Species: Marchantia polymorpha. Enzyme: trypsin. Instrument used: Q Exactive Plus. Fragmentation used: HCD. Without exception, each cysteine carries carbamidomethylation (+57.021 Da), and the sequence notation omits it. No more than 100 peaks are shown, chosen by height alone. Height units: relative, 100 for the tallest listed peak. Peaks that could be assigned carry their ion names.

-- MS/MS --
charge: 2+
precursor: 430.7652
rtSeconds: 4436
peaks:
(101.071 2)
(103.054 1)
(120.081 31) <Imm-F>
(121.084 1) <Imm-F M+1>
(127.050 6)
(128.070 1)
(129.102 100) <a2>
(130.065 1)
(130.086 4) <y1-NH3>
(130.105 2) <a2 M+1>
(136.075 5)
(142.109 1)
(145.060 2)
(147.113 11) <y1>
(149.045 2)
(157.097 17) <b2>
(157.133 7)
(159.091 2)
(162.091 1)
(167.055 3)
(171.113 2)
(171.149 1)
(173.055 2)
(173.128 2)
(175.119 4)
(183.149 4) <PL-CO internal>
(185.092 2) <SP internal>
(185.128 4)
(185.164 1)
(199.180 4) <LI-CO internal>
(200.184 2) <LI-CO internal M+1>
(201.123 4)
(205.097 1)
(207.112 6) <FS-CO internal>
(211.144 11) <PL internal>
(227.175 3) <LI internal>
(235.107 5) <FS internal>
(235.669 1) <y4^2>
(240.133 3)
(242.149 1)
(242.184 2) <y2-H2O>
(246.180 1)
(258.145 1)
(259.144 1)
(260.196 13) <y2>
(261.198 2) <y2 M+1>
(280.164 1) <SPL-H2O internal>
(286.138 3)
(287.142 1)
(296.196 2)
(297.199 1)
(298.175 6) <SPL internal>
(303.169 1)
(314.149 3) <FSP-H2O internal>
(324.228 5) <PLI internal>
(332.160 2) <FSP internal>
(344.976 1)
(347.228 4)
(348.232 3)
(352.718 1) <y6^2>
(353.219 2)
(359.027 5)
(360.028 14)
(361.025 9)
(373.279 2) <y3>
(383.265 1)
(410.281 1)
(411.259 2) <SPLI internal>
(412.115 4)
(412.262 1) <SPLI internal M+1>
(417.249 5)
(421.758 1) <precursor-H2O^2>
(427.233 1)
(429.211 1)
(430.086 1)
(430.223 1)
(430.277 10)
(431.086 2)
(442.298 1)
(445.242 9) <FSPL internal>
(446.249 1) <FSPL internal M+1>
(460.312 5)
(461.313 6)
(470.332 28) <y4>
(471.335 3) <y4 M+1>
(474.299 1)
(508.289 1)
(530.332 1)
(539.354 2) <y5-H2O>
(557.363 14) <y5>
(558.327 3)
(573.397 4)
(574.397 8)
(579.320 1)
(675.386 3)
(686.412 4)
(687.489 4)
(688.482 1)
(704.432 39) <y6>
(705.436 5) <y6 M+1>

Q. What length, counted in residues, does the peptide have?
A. Length: 8 residues.

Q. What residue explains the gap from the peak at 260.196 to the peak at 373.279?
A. For a gap of 113.083, the match is leucine or isoleucine (L/I), with residue mass 113.084.

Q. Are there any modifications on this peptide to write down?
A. No, there is none to report.

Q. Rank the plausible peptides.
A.
1. GVFSPLIK [0.99]

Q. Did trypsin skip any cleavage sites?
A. The peptide contains none.